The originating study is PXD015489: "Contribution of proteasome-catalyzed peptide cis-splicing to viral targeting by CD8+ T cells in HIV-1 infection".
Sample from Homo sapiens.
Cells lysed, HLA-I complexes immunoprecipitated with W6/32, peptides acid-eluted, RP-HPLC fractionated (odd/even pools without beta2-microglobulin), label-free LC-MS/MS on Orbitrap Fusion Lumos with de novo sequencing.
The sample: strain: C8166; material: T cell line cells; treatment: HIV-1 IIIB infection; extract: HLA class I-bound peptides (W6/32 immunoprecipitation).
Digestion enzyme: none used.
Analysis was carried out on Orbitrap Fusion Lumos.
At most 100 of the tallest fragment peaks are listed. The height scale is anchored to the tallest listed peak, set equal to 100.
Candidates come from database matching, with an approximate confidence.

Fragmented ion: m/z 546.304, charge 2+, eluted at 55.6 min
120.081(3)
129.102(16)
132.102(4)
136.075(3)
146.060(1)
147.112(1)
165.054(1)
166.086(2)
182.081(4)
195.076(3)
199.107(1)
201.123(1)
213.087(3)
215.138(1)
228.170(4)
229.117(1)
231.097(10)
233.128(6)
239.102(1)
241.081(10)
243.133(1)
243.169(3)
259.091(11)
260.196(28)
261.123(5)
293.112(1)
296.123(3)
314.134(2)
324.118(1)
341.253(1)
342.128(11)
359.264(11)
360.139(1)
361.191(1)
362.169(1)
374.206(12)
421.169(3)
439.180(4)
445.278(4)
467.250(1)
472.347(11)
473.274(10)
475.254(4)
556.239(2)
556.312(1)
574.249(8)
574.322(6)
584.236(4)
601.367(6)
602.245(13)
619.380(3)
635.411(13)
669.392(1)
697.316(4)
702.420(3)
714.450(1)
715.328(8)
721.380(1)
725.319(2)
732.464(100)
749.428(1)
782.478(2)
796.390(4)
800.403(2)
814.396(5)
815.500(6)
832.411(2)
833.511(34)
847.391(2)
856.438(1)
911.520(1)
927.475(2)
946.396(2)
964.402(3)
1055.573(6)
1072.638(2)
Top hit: EETPYLVKI, favoured or EETPYLVKL, outside chance
Fragment annotation for the first candidate: 132.102 (y_1), 136.075 (immonium Y), 199.107 (internal TP), 228.170 (internal VK), 231.097 (a_2), 233.128 (internal PY-CO), 241.081 (b_2-H2O), 243.169 (y_2-NH3), 259.091 (b_2), 260.196 (y_2), 261.123 (internal PY), 341.253 (y_3-H2O), 342.128 (b_3-H2O), 359.264 (y_3), 360.139 (b_3), 362.169 (internal TPY), 374.206 (internal PYL), 439.180 (b_4-H2O), 472.347 (y_4), 473.274 (internal PYLV), 475.254 (internal TPYL), 601.367 (internal PYLVK), 602.245 (b_5-H2O), 635.411 (y_5), 715.328 (b_6-H2O), 732.464 (y_6), 814.396 (b_7-H2O), 815.500 (y_7-H2O), 832.411 (b_7), 833.511 (y_7)